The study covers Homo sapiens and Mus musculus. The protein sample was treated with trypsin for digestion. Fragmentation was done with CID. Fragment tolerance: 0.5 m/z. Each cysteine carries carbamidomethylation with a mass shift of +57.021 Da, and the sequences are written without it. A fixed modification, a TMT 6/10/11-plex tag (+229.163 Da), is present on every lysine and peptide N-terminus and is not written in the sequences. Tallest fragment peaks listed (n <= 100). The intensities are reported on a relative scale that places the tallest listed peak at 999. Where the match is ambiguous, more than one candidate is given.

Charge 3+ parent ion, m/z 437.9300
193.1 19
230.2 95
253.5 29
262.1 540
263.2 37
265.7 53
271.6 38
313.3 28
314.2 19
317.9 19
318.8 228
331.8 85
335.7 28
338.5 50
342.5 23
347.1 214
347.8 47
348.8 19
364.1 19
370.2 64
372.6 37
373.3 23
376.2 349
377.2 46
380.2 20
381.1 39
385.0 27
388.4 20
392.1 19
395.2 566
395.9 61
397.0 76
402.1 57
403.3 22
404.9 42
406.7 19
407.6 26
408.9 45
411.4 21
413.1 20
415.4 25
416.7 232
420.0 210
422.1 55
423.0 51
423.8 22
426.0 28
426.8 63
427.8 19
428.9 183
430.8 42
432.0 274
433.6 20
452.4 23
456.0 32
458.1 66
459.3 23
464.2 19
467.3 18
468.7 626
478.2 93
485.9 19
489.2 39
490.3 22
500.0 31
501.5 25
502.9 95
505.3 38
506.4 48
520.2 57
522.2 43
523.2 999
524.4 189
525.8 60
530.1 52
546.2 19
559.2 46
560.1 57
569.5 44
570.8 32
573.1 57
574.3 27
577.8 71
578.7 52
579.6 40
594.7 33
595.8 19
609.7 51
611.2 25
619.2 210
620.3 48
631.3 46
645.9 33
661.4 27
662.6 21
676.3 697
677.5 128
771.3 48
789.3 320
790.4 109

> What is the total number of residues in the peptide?
A total of 7 residues.

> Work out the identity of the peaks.
y1 376.2, y2 523.2, y2^2 262.1, y3^2 318.8, y4^2 347.1, b3 619.2, b4 676.3, b5 789.3, b5^2 395.2, b6^2 468.7, a2 478.2, parent-H2O^3 432.0, y1 isotope 377.2, b3 isotope 620.3, b5 isotope 790.4

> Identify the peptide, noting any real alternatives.
EFIGIM[+15.9949]K (98%)

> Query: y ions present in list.
y1, y2, y3 and y4.

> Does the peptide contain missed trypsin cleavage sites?
No site was missed.

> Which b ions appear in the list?
b3, b4, b5 and b6.